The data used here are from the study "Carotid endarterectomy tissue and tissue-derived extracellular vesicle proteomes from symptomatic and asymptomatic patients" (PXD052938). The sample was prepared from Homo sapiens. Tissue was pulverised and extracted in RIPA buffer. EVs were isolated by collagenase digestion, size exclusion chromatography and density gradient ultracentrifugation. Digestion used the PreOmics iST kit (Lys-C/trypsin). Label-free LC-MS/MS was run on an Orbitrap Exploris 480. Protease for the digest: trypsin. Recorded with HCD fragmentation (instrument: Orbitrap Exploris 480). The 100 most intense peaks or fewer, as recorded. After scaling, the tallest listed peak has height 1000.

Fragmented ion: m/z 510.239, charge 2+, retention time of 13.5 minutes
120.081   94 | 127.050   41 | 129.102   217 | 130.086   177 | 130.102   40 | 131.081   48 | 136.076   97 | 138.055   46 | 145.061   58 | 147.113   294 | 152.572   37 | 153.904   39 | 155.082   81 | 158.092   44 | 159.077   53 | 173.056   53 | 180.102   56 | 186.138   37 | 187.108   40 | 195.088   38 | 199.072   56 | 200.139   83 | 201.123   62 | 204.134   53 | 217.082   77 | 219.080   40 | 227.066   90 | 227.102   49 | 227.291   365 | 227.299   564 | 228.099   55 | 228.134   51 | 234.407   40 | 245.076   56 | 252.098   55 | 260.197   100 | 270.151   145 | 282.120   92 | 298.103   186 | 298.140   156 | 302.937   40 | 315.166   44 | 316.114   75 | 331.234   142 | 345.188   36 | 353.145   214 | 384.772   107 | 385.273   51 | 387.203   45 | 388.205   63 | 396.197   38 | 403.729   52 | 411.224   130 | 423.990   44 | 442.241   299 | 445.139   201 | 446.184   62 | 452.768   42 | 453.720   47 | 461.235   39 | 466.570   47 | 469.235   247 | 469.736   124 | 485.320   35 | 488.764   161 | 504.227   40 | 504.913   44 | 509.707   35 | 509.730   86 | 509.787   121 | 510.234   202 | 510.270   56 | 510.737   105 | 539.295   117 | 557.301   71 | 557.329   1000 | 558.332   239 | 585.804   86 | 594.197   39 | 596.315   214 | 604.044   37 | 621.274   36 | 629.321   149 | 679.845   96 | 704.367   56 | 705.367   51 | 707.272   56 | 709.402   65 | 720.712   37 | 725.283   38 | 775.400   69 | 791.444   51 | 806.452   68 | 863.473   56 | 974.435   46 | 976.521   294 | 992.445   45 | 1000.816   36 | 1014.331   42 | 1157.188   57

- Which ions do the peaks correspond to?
  147.113 is y1+, 260.197 is y2+, 331.234 is y3+, 557.329 is y5+, 704.367 is y6+, 775.400 is y7+, 388.205 is y7++, 245.076 is b2+, 316.114 is b3+, 129.102 is y1-H2O+, 130.086 is y1-NH3+, 227.066 is b2-H2O+, 298.103 is b3-H2O+, 445.139 is b4-H2O+, 217.082 is a2+, 298.140 is int(PEA), 411.224 is int(PEAL), 558.332 is y5+ iso1, 705.367 is y6+ iso1

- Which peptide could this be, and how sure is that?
  EDAM[Oxidation]PEALK (firm)